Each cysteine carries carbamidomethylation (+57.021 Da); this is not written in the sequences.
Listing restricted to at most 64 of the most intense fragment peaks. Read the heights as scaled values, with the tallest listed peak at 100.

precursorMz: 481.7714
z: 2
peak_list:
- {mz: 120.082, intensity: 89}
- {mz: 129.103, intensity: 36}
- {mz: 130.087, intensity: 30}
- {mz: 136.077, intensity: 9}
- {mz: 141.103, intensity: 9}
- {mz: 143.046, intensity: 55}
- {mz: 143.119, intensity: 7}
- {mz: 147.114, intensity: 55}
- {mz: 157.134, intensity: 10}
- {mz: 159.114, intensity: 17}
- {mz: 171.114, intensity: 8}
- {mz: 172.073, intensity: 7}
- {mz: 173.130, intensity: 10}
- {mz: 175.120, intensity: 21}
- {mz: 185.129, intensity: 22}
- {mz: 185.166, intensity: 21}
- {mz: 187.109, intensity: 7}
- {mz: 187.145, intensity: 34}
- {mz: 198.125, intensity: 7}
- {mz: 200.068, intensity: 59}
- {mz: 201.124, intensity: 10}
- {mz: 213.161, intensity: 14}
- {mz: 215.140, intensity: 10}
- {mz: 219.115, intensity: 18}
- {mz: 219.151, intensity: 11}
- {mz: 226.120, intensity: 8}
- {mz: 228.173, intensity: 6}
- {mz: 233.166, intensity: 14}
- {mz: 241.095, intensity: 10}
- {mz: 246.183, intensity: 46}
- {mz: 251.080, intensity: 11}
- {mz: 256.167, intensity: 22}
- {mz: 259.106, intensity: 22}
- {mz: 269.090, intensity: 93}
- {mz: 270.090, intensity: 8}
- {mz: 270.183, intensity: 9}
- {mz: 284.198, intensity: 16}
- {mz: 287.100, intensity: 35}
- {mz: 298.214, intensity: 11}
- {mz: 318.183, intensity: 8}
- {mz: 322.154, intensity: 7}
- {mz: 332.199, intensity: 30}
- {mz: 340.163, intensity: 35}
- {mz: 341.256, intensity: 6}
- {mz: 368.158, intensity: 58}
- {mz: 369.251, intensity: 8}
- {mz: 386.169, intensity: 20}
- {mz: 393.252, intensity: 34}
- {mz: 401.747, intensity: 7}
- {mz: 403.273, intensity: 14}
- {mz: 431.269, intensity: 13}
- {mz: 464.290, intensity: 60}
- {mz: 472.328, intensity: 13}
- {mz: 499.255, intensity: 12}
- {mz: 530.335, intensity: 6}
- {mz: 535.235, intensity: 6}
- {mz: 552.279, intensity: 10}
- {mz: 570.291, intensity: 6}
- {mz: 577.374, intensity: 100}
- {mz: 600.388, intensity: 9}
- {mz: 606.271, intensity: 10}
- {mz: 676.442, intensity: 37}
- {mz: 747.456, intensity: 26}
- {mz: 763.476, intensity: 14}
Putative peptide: [+27.9949]-GGGSVIAFVK
Match confidence: probable, 90%
Mods: formylation on the N-terminus | Chemical formula: C44H71N11O13 | Calculated monoisotopic mass: 961.5233 Da | Share of listed intensity explained: 74% | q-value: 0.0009
Marked peaks: y5+ (577.374) | b4-H2O+ (269.090) | Imm-F (120.082) | y4+ (464.290) | b3+ (200.068) | b5-H2O+ (368.158) | b2+ (143.046) | y1+ (147.114) | y2+ (246.183) | y6+ (676.442) | y1-H2O+ (129.103) | b4+ (287.100) | y3+ (393.252) | y1-NH3+ (130.087) | int. IAF (332.199) | a4+ (259.106) | int. IA (185.129) | int. VI-CO (185.166) | b5+ (386.169) | int. AF (219.115) | int. SV-CO (159.114) | int. VIA (284.198) | y7+ (763.476) | int. VI (213.161) | int. VIAF (431.269) | b6+ (499.255) | int. IA-CO (157.134) | b7-H2O+ (552.279) | int. AFV (318.183) | y8-H2O++ (401.747) | int. SV (187.109) | a3+ (172.073) | b7+ (570.291) | y2-H2O+ (228.173)

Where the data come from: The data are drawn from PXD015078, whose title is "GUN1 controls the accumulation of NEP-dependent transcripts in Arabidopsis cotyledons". Source species: Arabidopsis thaliana. Experimental condition: strain: Col-0; genotype: wild type; material: seedlings (cotyledons); treatment: lincomycin; time: 6 days after sowing; extract: soluble protein fraction. Proteins were subjected to digestion with trypsin. Recorded on Q Exactive.